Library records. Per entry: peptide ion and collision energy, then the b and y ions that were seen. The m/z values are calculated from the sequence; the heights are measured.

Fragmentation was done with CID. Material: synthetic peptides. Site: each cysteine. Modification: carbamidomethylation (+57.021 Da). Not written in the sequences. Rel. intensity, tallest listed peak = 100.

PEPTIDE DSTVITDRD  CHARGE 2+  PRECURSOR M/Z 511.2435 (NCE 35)
203.0663   2 <b2>
290.1459   7 <y2>
304.1139   4 <b3>
359.6901   2 <y6++>
403.1823   38 <b4>
405.1729   13 <y3>
410.2140   8 <y7++>
444.7247   25 <b8++>
453.7300   2 <y8++>
506.2205   19 <y4>
617.3141   9 <b6>
619.3046   100 <y5>
718.3730   17 <y6>
732.3410   2 <b7>
819.4207   8 <y7>
888.4421   7 <b8>

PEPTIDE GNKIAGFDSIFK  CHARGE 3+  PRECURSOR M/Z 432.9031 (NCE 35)
147.1128   7 <y1>
204.1363   1 <y3++>
207.1290   2 <b4++>
242.6475   64 <b5++>
247.6523   5 <y4++>
271.1583   16 <b6++>
294.1812   22 <y2>
300.1666   28 <b3>
305.1658   20 <y5++>
344.6925   53 <b7++>
378.7000   50 <y6++>
402.2060   53 <b8++>
407.2653   74 <y3>
413.2507   91 <b4>
442.7292   32 <y8++>
445.7220   9 <b9++>
484.2878   41 <b5>
494.2973   48 <y4>
499.2713   39 <y9++>
502.2640   11 <b10++>
541.3093   27 <b6>
563.3188   1 <y10++>
575.7982   19 <b11++>
609.3243   91 <y5>
620.3402   2 <y11++>
688.3777   14 <b7>
756.3926   21 <y6>
803.4046   2 <b8>
813.4141   100 <y7>
884.4512   6 <y8>
890.4366   1 <b9>

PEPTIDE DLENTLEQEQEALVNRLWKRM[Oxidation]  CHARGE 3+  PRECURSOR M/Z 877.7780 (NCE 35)
358.1609   4 <b3>
472.2038   2 <b4>
510.2820   4 <y7++>
559.8162   3 <y8++>
573.2515   8 <b5>
616.3582   5 <y9++>
636.3286   2 <y4>
651.8768   6 <y10++>
686.3356   4 <b6>
716.3981   3 <y11++>
749.4127   2 <y5>
780.4274   18 <y12++>
815.3781   4 <b7>
844.9487   24 <y13++>
908.9780   42 <y14++>
941.9607   13 <b16++>
943.4367   2 <b8>
973.4993   100 <y15++>
998.5027   9 <b17++>
1030.0413   71 <y16++>
1072.4794   9 <b9>
1080.5652   42 <y17++>
1091.5424   2 <b18++>
1137.5865   60 <y18++>
1202.1079   30 <y19++>

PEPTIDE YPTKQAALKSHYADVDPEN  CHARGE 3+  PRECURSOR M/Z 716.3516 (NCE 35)
359.1561   11 <y3>
474.1831   3 <y4>
613.3380   2 <b11++>
694.8697   2 <b12++>
730.3882   2 <b13++>
787.9017   6 <b14++>
837.4359   19 <b15++>
873.4828   1 <b8>
894.9494   100 <b16++>
943.9658   4 <y17++>
1007.9971   47 <b18++>

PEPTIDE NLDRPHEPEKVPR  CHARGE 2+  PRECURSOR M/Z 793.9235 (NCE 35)
272.1717   8 <y2>
343.1612   2 <b3>
371.2401   12 <y3>
431.7119   2 <b7++>
499.2623   54 <b4>
544.7596   2 <b9++>
608.8071   2 <b10++>
622.8466   100 <y10++>
628.3777   3 <y5>
680.3600   9 <y11++>
706.8677   5 <b12++>
725.4304   81 <y6>
733.3740   7 <b6>
736.9020   8 <y12++>
854.4730   9 <y7>
862.4166   44 <b7>
991.5320   4 <y8>
1088.5120   70 <b9>
1216.6069   5 <b10>
1315.6753   12 <b11>
1412.7281   5 <b12>

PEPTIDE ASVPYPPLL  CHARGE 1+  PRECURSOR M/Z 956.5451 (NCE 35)
342.2387   3 <y3>
439.2915   100 <y4>
615.3137   1 <b6>
699.4076   93 <y6>
798.4760   8 <y7>
825.4505   13 <b8>

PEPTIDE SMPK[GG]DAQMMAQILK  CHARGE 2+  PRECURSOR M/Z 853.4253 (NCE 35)
558.2704   1 <b4>
572.3766   1 <y5>
703.4171   1 <y6>
744.3345   100 <b6>
834.4576   1 <y7>
1033.5533   2 <y9>
1148.5802   3 <y10>

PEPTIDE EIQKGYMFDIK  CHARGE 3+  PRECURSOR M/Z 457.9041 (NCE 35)
147.1128   2 <y1>
243.1339   2 <b2>
260.1969   28 <y2>
261.6497   17 <y4++>
327.1700   32 <y5++>
371.1925   3 <b3>
375.2238   10 <y3>
408.7017   12 <y6++>
425.7100   2 <b7++>
437.2124   9 <y7++>
501.2599   46 <y8++>
522.2922   100 <y4>
556.3090   3 <b5>
556.7577   14 <b9++>
565.2892   25 <y9++>
613.2997   5 <b10++>
621.8312   3 <y10++>
653.3327   88 <y5>
816.3961   4 <y6>

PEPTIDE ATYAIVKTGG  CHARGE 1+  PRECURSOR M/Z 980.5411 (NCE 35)
336.1554   3 <b3>
362.2034   12 <y4>
407.1925   14 <b4>
461.2718   11 <y5>
520.2766   23 <b5>
574.3559   11 <y6>
619.3450   31 <b6>
645.3930   2 <y7>
747.4399   11 <b7>
808.4564   2 <y8>
848.4876   100 <b8>
905.5091   24 <b9>

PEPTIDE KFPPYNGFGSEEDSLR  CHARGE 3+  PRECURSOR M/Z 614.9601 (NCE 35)
175.1190   3 <y1>
276.1707   27 <b2>
288.2030   9 <y2>
310.1559   3 <y5++>
317.1734   3 <b5++>
373.2234   15 <b3>
374.6772   12 <y6++>
375.2350   35 <y3>
402.7056   12 <b7++>
418.1932   17 <y7++>
446.7040   23 <y8++>
470.2762   5 <b4>
476.2398   24 <b8++>
490.2620   51 <y4>
504.7505   10 <b9++>
520.2382   27 <y9++>
548.2665   17 <b10++>
548.7489   49 <y10++>
605.7704   59 <y11++>
619.3046   9 <y5>
633.3395   13 <b5>
677.3091   32 <b12++>
687.3021   5 <y12++>
734.8226   8 <b13++>
735.8284   37 <y13++>
747.3824   5 <b6>
748.3472   49 <y6>
778.3386   10 <b14++>
784.3548   100 <y14++>
804.4039   12 <b7>
834.8807   4 <b15++>
835.3792   36 <y7>
857.8890   15 <y15++>
892.4007   77 <y8>
951.4723   9 <b8>
1008.4938   8 <b9>
1039.4691   5 <y9>
1095.5258   3 <b10>
1096.4906   8 <y10>